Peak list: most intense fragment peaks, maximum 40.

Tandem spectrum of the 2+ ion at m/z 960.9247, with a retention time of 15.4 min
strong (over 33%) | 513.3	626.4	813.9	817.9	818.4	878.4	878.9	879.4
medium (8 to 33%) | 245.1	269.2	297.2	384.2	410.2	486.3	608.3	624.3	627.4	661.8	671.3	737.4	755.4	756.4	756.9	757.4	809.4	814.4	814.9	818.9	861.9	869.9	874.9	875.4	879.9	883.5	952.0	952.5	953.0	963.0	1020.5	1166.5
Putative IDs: {"ATNPEIEQEERDVDEF": "99%"}
PTMs: none
Molecular formula: C80H121N21O34
Calculated mass: 1919.8385 Da
Precursor error: -1.9 ppm
Intensity explained: 52%
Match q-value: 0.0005
Observed mass: 1919.835 Da
Specificity: one end was not made by the enzyme
Residues the ladder does not order: A1-T2, E9-R11, D12-V13
Matched peaks: y(3) 410.2 | y(5) 624.3 | y(9) 1166.5 | y(13) 2+ 817.9 | y(14) 2+ 874.9 | b(4) 384.2 | b(5) 513.3 | b(6) 626.4 | b(7) 755.4 | b(8) 883.5 | b(14) 2+ 813.9 | b(15) 2+ 878.4 | y(8)-H2O 1020.5 | b(3)-H2O 269.2 | b(6)-H2O 608.3 | b(7)-H2O 737.4 | precursor-H2O 2+ 952.0 | b(6) iso1 627.4

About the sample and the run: Material from Saccharomyces cerevisiae was analysed. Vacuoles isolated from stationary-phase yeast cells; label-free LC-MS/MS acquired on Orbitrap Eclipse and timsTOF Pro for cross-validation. The sample: strain: BY4741; material: isolated vacuoles; genotype: vps35 deletion; time: stationary phase. The digesting enzyme was trypsin. The fragment scans are low resolution (about ±0.5 m/z).